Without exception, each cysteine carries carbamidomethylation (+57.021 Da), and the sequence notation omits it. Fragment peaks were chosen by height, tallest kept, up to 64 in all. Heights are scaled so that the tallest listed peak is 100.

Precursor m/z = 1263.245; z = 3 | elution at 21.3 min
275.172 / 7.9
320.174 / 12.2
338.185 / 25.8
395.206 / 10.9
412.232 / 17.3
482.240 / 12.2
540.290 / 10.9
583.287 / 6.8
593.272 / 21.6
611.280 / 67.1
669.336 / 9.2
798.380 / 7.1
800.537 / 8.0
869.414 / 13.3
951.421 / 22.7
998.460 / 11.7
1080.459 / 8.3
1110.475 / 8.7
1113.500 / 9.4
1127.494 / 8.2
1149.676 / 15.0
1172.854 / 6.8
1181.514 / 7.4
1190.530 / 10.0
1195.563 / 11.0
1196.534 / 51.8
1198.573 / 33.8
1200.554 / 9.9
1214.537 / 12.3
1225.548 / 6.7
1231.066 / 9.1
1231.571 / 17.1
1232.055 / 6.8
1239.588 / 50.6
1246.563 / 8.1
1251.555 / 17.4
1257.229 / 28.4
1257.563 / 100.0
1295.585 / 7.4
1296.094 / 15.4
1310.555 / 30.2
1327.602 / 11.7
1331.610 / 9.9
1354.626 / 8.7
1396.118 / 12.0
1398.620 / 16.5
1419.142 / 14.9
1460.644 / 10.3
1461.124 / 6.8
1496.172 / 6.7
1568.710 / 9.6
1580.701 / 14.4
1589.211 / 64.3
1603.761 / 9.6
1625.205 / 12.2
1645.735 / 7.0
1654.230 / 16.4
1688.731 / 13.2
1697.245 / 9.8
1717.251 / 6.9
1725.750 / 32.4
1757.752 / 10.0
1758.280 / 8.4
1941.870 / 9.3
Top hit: LSHGSEPQDETEPRGPEGTSQGLAEAEEAEEQHQK
Probability correct: 0.99
Close rivals: none in contention
Modified residues: none
Formula: C154H239N47O65
Calculated mass: 3786.6841 Da
Share of listed intensity explained: 77%
Bond coverage: 23 of 34
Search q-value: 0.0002
Protein: Lymphocyte specific protein 1 (LSP1, A0A9L0SA76)
Protein's organism: Equus caballus
Order not shown by the fragments: P7-D9, P13-E17, G18-Q21, G22-L23, Q34-K35
Peaks accounted for: 275.172: y2, 412.232: y3, 540.290: y4, 669.336: y5, 798.380: y6, 869.414: y7, 998.460: y8, 1127.494: y9, 1327.602: y11, 1398.620: y12, 1568.710: y14, 1941.870: y18, 1239.588: y23^2+, 1354.626: y25^2+, 1419.142: y26^2+, 1589.211: y29^2+, 1697.245: y31^2+, 1725.750: y32^2+, 1196.534: y33^3+, 1225.548: y34^3+, 338.185: b3, 395.206: b4, 482.240: b5, 611.280: b6, 951.421: b9, 1080.459: b10, 1181.514: b11, 1310.555: b12, 1110.475: b21^2+, 1195.563: b23^2+, 1231.066: b24^2+, 1295.585: b25^2+, 1688.731: b32^2+, 1580.701: y29-NH3^2+, 1717.251: y32-NH3^2+, 320.174: b3-H2O, 593.272: b6-H2O, 583.287: a6, 1257.229: prec-H2O^3+, 1257.563: prec-NH3^3+, 1231.571: b24^2+ 13C, 1296.094: b25^2+ 13C

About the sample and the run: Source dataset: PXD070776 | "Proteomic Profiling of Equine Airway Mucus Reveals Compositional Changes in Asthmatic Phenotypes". Sample from Equus caballus. The sample: material: airway mucus from bronchoalveolar lavage fluid; extract: Alcian Blue precipitated mucus pellet, FASP tryptic digest. Cleavage enzyme: trypsin. Setup: Q Exactive HF, HCD.